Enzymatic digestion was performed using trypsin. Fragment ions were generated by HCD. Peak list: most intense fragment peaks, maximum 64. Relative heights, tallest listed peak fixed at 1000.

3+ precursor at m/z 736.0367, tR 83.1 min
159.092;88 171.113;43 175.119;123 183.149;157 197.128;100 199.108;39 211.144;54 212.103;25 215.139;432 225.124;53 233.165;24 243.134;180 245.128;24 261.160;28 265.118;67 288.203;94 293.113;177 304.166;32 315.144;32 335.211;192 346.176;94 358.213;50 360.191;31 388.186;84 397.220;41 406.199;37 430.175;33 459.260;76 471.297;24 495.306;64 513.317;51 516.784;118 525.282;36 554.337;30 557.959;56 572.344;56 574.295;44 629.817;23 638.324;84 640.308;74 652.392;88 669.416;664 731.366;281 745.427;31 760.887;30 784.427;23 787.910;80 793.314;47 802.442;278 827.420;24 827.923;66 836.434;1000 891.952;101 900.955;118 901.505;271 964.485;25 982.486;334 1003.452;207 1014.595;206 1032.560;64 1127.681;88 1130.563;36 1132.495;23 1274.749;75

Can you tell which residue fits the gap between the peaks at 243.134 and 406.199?
The spacing of 163.065 matches tyrosine (Y), whose residue mass is 163.063.

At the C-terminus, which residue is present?
R, arginine.

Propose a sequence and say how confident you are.
ELYEPIWQN(+0.98)FTDPQLRR
Probability: 0.98
Close rivals: none

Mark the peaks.
W immonium at 159.092; y1 at 175.119; PI-CO internal at 183.149; PI internal at 211.144; a2 at 215.139; b2-H2O at 225.124; b2 at 243.134; YE-CO internal at 265.118; YE internal at 293.113; WQ internal at 315.144; y5 2+ at 335.211; b3-H2O at 388.186; PIW internal at 397.220; b3 at 406.199; WQN(+0.98) internal at 430.175; PQLR internal at 495.306; y8 2+ at 516.784; PIWQ internal at 525.282; y9 2+ at 574.295; y10-NH3 2+ at 629.817; y10 2+ at 638.324; PIWQN(+0.98) internal at 640.308; y5-NH3 at 652.392; y5 at 669.416; y11 2+ at 731.366; y12 2+ at 787.910; y13-NH3 2+ at 827.923; y13 2+ at 836.434; y14-H2O 2+ at 891.952; y14 2+ at 900.955; y15 2+ at 982.486; y8 at 1032.560; y9-NH3 at 1130.563

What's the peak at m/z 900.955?
What appears at m/z 900.955 is y14 2+, namely the last 14 residues (EPIWQNFTDPQLRR), charge 2+.

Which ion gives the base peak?
m/z 836.434 is labelled y13 2+, which refers to the last 13 residues (PIWQNFTDPQLRR), charge 2+.

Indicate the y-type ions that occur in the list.
y1, y5, y8, y9, y10, y11, y12, y13, y14 and y15.